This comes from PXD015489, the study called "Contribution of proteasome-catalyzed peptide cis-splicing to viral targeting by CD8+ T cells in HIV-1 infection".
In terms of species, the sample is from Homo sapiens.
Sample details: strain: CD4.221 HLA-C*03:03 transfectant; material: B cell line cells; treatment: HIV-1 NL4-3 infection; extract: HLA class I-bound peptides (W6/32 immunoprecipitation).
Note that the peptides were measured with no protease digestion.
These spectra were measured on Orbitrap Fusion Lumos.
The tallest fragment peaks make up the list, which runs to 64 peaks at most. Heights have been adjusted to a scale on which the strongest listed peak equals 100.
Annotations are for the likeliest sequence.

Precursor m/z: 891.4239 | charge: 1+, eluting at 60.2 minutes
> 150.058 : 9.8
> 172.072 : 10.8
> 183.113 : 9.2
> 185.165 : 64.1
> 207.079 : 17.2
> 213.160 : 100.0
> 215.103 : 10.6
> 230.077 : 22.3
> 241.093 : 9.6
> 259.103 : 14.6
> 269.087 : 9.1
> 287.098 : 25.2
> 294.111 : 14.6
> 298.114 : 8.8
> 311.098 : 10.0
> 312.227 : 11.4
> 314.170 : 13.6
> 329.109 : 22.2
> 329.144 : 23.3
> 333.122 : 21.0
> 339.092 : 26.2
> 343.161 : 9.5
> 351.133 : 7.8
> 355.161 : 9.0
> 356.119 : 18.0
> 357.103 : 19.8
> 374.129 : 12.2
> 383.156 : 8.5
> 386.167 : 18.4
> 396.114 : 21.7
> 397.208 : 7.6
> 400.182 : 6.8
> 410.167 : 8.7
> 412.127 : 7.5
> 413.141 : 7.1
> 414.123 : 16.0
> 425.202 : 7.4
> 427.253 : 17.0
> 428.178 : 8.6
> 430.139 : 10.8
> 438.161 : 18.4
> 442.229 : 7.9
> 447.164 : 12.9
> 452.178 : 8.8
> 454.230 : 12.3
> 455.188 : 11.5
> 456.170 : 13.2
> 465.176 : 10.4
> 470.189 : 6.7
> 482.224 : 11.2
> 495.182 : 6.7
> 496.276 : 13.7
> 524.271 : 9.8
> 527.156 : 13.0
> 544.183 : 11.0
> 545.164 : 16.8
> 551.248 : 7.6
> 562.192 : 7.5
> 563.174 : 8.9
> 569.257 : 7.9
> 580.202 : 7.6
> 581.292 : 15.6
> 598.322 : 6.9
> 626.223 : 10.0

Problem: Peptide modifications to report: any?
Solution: Nope.

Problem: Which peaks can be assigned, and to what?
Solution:
y1 150.058
a2 185.165
y2 207.079
b2 213.160
int. NGS-H2O 241.093
int. NGS 259.103
int. DNG 287.098
y3 294.111
b3 312.227
int. VVD 314.170
int. VDN 329.144
y4-H2O 333.122
y4 351.133
int. DNGS 374.129
int. VDNG 386.167
b4 427.253
y5-H2O 447.164
y5 465.176
b5-NH3 524.271
y6-H2O 562.192
y6-NH3 563.174
y6 580.202
b6-NH3 581.292
b6 598.322

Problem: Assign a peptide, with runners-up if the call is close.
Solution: {"LVVDNGSGM": "high"}

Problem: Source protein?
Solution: Actin, cytoplasmic 1 (ACTB, P60709), residues 8 to 16; number of other genes with the same peptide: 1.

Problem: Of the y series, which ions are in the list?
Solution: y1, y2, y3, y4, y5 and y6.

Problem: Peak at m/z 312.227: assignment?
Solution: The m/z 312.227 peak is b3, meaning the first 3 residues (LVV), charge 1+.